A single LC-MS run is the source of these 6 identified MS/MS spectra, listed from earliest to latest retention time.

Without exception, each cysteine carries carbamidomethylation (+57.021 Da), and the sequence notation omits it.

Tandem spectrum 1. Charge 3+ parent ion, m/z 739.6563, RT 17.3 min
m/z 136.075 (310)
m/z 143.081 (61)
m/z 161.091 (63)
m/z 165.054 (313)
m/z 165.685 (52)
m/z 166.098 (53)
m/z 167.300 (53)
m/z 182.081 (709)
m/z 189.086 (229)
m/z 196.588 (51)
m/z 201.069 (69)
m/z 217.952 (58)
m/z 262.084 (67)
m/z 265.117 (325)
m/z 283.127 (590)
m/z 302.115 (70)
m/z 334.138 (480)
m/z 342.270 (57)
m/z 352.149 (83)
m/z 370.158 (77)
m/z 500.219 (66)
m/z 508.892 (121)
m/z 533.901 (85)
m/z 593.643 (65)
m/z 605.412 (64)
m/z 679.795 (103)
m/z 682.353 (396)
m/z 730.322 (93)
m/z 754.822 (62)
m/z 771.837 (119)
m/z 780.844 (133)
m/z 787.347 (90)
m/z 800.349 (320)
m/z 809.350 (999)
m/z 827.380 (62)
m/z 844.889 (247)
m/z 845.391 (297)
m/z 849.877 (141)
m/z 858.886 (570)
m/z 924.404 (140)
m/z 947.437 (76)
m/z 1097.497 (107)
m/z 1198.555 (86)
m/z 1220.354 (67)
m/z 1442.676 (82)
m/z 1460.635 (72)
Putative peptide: KLSSHEPCSATCTTGVMSTY
Confidence: 0.99
Mass error: -3.5 ppm; Cleavages seen: 11 of 19; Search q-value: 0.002; Protein match: ADAMTS-like protein 2 (Adamtsl2, Q7TSK7)
Matched peaks: 136.075 immonium Y | 161.091 ST-CO internal | 182.081 y1 | 189.086 ST internal | 262.084 TC internal | 265.117 y2-H2O | 283.127 y2 | 352.149 y3-H2O | 370.158 y3 | 679.795 b12²⁺ | 682.353 b6 | 730.322 b13²⁺ | 771.837 b14-H2O²⁺ | 780.844 b14²⁺ | 800.349 b15-H2O²⁺ | 809.350 b15²⁺ | 849.877 b16-H2O²⁺ | 858.886 b16²⁺ | 924.404 b17²⁺ | 1097.497 b10 | 1198.555 b11

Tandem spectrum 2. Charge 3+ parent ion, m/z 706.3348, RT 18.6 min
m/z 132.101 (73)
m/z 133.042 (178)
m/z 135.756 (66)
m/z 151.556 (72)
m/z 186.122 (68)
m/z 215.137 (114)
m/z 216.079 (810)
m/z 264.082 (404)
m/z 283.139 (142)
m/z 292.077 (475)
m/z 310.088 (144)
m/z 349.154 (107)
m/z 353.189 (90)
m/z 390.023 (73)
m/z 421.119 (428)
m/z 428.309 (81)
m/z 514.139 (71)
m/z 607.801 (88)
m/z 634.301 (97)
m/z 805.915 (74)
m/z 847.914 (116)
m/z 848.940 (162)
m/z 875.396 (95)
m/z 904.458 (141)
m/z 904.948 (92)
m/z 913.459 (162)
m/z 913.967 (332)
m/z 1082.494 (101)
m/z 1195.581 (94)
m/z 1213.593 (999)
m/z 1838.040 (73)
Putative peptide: CMELANGKPQIRSGPECGL
Confidence: 0.90
Mass error: -1.8 ppm; Cleavages seen: 6 of 18; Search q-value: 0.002; Protein match: ADAMTS-like protein 2 (Adamtsl2, Q7TSK7)
Matched peaks: 132.101 y1 | 133.042 a1 | 186.122 GK internal | 264.082 a2 | 292.077 b2 | 349.154 y3 | 421.119 b3 | 848.940 y16²⁺ | 875.396 y8 | 904.458 y17-H2O²⁺ | 904.948 y17-NH3²⁺ | 913.459 y17²⁺ | 913.967 y17²⁺ iso1 | 1195.581 y11-H2O | 1213.593 y11

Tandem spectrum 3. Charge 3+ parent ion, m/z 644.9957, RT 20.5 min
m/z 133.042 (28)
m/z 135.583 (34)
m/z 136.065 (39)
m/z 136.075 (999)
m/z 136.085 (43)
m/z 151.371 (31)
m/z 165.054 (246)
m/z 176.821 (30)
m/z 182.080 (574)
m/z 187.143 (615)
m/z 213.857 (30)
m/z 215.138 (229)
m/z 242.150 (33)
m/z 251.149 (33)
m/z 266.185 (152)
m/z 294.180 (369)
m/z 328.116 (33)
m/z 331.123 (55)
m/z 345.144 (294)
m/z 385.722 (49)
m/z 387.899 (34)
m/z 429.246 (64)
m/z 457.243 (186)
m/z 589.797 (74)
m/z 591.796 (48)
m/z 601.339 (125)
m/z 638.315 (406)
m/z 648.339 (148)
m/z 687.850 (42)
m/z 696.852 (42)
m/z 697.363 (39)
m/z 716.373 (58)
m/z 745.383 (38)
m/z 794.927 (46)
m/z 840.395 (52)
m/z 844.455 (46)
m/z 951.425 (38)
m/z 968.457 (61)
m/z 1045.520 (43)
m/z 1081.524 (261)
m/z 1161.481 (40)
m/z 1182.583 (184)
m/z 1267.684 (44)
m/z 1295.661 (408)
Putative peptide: TLLQSPHMHHLPPVYY
Confidence: 0.99
Mass error: -3.3 ppm; Cleavages seen: 8 of 15; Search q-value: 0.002; Protein match: ADAMTS-like protein 2 (Adamtsl2, Q7TSK7)
Matched peaks: 136.075 immonium Y | 182.080 y1 | 187.143 a2 | 215.138 b2 | 242.150 LQ internal | 251.149 HL internal | 294.180 PPV internal | 345.144 y2 | 457.243 PPVY internal | 591.796 b10²⁺ | 638.315 y5 | 648.339 b11²⁺ | 687.850 b12-H2O²⁺ | 696.852 b12²⁺ | 745.383 b13²⁺ | 794.927 b14²⁺ | 1045.520 b9 | 1182.583 b10 | 1295.661 b11

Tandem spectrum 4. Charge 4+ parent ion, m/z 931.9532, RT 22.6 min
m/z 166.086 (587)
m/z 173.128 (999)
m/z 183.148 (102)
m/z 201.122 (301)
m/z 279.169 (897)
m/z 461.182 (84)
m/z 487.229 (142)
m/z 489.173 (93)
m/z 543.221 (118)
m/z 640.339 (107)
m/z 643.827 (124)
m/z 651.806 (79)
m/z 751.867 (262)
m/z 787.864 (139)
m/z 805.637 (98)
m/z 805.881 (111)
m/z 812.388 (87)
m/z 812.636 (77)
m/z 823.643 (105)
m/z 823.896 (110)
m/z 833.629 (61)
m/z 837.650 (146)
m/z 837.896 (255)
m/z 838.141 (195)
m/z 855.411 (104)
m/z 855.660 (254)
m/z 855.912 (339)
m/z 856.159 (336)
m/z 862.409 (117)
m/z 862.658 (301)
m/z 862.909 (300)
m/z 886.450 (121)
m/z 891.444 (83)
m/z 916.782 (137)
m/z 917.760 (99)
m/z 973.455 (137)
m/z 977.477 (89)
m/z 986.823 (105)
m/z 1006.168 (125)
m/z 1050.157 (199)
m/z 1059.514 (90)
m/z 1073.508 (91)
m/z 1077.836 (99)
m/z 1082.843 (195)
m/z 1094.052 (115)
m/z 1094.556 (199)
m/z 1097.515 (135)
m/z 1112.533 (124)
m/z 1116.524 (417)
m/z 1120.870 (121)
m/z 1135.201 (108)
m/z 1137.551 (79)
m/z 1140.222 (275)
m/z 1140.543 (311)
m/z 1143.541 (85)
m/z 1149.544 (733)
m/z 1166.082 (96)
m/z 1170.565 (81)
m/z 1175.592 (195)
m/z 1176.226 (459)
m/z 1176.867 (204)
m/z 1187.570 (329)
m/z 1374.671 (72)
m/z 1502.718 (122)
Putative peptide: TVPARDGTSCKLTDLRGVCVSGKCEPIGCDGVLF
Confidence: 0.90
Mass error: -0.1 ppm; Cleavages seen: 14 of 33; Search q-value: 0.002; Protein match: ADAMTS-like protein 2 (Adamtsl2, Q7TSK7)
Matched peaks: 166.086 y1 | 173.128 a2 | 201.122 b2 | 279.169 y2 | 543.221 PIGCD internal | 640.339 b6 | 643.827 b12²⁺ | 751.867 b14²⁺ | 862.409 y8-H2O | 886.450 b16²⁺ | 916.782 b25³⁺ | 977.477 y9 | 986.823 b27³⁺ | 1094.052 b20²⁺ | 1094.556 b20²⁺ iso1 | 1097.515 b30³⁺ | 1116.524 b31³⁺ | 1137.551 b21²⁺ | 1149.544 b32³⁺ | 1166.082 b22²⁺ | 1374.671 b25²⁺ | 1502.718 b14

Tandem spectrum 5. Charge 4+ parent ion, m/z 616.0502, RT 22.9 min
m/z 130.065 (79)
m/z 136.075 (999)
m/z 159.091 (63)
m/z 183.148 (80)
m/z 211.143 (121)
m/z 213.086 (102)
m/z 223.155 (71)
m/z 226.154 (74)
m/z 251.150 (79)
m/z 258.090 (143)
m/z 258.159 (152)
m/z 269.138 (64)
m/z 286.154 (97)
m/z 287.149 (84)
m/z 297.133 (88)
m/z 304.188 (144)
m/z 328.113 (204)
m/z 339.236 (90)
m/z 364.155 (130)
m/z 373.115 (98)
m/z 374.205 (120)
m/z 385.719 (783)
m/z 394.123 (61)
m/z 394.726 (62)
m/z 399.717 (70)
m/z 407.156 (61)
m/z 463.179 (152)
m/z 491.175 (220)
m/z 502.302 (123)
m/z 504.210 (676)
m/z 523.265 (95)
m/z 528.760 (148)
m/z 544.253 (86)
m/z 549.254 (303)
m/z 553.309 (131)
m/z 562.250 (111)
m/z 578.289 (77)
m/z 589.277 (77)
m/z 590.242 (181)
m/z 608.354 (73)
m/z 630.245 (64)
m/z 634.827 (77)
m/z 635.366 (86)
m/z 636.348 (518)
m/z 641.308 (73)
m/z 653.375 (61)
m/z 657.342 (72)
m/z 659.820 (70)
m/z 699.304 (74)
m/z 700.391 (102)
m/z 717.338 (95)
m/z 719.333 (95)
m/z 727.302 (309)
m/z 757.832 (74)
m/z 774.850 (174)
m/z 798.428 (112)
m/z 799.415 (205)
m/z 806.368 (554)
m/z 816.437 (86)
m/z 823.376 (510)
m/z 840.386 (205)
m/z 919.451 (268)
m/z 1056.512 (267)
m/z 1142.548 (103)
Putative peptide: QWKPLYPDDYVHISSKPCDL
Confidence: 0.99
Mass error: -2.7 ppm; Cleavages seen: 13 of 19; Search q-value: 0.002; Protein match: ADAMTS-like protein 2 (Adamtsl2, Q7TSK7)
Matched peaks: 136.075 immonium Y | 159.091 immonium W | 183.148 PL-CO internal | 211.143 PL internal | 213.086 PD internal | 223.155 HI-CO internal | 226.154 KP internal | 251.150 HI internal | 258.090 PC internal | 287.149 a2 | 297.133 b2-H2O | 328.113 PDD internal | 339.236 KPL internal | 373.115 PCD internal | 374.205 PLY internal | 394.123 DDY internal | 399.717 b6-H2O²⁺ | 407.156 y3 | 491.175 YPDD internal | 502.302 KPLY internal | 504.210 y4 | 523.265 b4-NH3 | 528.760 y9²⁺ | 549.254 y14³⁺ | 578.289 y10²⁺ | 590.242 PDDYV internal | 635.366 b5-H2O | 636.348 b5-NH3 | 641.308 y16³⁺ | 653.375 b5 | 659.820 y11²⁺ | 717.338 y12²⁺ | 719.333 y6 | 727.302 PDDYVH internal | 774.850 y13²⁺ | 798.428 b6-H2O | 799.415 b6-NH3 | 806.368 y7 | 816.437 b6 | 823.376 y14²⁺ | 919.451 y8 | 1056.512 y9

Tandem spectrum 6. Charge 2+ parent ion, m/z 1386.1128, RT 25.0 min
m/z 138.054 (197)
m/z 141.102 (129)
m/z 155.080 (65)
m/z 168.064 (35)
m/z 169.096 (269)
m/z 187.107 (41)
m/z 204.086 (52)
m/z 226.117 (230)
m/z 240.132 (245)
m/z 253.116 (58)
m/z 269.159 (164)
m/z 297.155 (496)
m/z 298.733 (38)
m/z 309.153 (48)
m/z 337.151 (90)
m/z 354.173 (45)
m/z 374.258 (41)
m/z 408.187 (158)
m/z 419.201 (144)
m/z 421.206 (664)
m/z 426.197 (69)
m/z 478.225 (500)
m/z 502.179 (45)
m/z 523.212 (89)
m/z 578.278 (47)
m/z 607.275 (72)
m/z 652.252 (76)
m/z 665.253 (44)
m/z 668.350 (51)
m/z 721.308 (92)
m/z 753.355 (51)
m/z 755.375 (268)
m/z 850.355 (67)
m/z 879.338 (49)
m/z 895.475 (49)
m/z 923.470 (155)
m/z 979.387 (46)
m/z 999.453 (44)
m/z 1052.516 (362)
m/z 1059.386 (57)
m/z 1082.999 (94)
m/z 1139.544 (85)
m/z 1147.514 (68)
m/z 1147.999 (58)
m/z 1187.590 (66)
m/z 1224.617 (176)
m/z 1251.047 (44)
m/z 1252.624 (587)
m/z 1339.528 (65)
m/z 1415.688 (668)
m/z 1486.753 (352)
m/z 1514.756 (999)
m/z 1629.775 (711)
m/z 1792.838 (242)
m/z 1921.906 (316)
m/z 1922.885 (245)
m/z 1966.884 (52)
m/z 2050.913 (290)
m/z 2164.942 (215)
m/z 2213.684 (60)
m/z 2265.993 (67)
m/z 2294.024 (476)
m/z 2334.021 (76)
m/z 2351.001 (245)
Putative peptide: AQGAPRSSPAESLYVDYEENEGPAAY
Confidence: 0.90
Mass error: -8.9 ppm; Cleavages seen: 16 of 25; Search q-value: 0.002; Protein match: ADAMTS-like protein 2 (Adamtsl2, Q7TSK7)
Matched peaks: 141.102 AP-CO internal | 155.080 GP internal | 169.096 AP internal | 226.117 GAP internal | 240.132 PAA internal | 253.116 y2 | 297.155 GPAA internal | 354.173 QGAP internal | 408.187 b5-NH3 | 421.206 y4 | 478.225 y5 | 502.179 EENE internal | 607.275 y6 | 668.350 b7 | 721.308 y7 | 755.375 b8 | 850.355 y8 | 895.475 a10 | 923.470 b10 | 979.387 y9 | 1052.516 b11 | 1082.999 b20²⁺ | 1139.544 b12 | 1147.514 b21²⁺ | 1251.047 b24-H2O²⁺ | 1252.624 b13 | 1339.528 y12-NH3 | 1415.688 b14 | 1486.753 a15 | 1514.756 b15 | 1629.775 b16 | 1792.838 b17 | 1921.906 b18 | 2050.913 b19 | 2164.942 b20 | 2294.024 b21 | 2334.021 b22-NH3 | 2351.001 b22

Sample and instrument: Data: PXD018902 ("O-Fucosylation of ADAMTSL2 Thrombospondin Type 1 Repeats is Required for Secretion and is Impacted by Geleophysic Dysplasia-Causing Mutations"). Sample from Mus musculus. Ni-NTA-purified ADAMTSL2-Myc-6xHis denatured in urea, reduced with TCEP, alkylated with iodoacetamide, digested with trypsin or chymotrypsin, ZipTip desalted; nano-LC C18 30 min gradient, Q Exactive positive mode, top-10 HCD data-dependent MS/MS. The sample: strain: HEK293T (expression host); material: purified recombinant ADAMTSL2-Myc-6xHis protein. The sample was digested using chymotrypsin. Instrument: Q Exactive, HCD.